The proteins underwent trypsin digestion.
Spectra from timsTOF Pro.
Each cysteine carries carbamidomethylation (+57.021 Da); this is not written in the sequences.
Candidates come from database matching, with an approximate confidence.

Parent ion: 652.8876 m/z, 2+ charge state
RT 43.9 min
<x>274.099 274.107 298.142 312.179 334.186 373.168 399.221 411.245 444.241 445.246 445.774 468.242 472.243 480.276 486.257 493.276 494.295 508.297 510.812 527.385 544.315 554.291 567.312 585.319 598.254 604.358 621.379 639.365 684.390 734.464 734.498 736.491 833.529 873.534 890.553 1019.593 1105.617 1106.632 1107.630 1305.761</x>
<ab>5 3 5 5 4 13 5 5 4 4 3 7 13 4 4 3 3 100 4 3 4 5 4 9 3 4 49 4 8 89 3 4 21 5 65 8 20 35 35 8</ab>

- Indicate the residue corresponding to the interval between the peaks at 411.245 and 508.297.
  The match is proline (P): gap 97.052, residue mass 97.053.

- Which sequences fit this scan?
  - VVSEGVLIPVHR (prob. 0.99)

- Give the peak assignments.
  * 508.297 = y4
* 734.464 = y6
* 890.553 = y8
* 621.379 = y5
* 1106.632 = y10
* 1107.630 = y10 13C
* 833.529 = y7
* 373.168 = internal VSEG
* 472.243 = b5
* 1019.593 = y9
* 684.390 = b7
* 312.179 = y2
* 411.245 = y3
* 873.534 = y8-NH3
* 399.221 = internal EGVL
* 334.186 = internal PVH
* 604.358 = y5-NH3
* 444.241 = a5
* 445.774 = y8++

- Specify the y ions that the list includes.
  y2, y3, y4, y5, y6, y7, y8, y9 and y10.

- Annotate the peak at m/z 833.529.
  Peak m/z 833.529 -> y7: the last 7 residues (VLIPVHR), charge 1+.

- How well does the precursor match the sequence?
  The deviation from the calculated m/z of 652.8879 is -0.4 ppm.

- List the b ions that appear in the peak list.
  b5 and b7.